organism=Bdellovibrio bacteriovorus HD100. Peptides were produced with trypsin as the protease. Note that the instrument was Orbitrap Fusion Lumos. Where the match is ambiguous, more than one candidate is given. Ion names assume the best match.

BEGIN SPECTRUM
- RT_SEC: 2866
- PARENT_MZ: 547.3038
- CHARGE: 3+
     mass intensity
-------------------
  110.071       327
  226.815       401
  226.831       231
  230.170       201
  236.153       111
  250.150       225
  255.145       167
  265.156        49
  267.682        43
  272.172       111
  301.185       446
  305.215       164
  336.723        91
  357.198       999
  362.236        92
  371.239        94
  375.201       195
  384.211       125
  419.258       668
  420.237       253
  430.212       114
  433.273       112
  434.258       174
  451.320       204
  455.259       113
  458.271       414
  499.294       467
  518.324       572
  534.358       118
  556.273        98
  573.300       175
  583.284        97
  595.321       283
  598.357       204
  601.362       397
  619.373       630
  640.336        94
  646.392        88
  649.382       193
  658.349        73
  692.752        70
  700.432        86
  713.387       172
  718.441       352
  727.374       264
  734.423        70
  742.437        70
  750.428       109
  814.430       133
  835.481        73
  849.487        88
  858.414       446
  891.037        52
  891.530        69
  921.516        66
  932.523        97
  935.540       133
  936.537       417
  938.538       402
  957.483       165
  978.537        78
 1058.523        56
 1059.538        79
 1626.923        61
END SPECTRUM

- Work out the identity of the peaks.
  y1 +K[+304.2071] = 451.320 | y4 +TDM[+15.9949] = 814.430 | b1 +[+304.2071]-G = 362.236 | b2 +H = 499.294 | b2^2 = 250.150 | b3 +V = 598.357 | b4 +D = 713.387 | b4^2 = 357.198 | y2-CH4SO = 534.358 | y3-CH4SO = 649.382 | y4-CH4SO = 750.428 | y6-CH4SO = 978.537 | b6-H2O^2 = 455.259 | immonium H = 110.071 | tag ion = 305.215

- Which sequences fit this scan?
    [+304.2071]-GHVDLTDM[+15.9949]K[+304.2071] (prob. 98%)

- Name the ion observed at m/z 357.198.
  The ion b4^2 accounts for m/z 357.198: the first 4 residues (GHVD), charge 2+.

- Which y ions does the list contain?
  y1 and y4.

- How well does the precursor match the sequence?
  That is an error of 0.0 ppm, since the calculated m/z is 547.3038.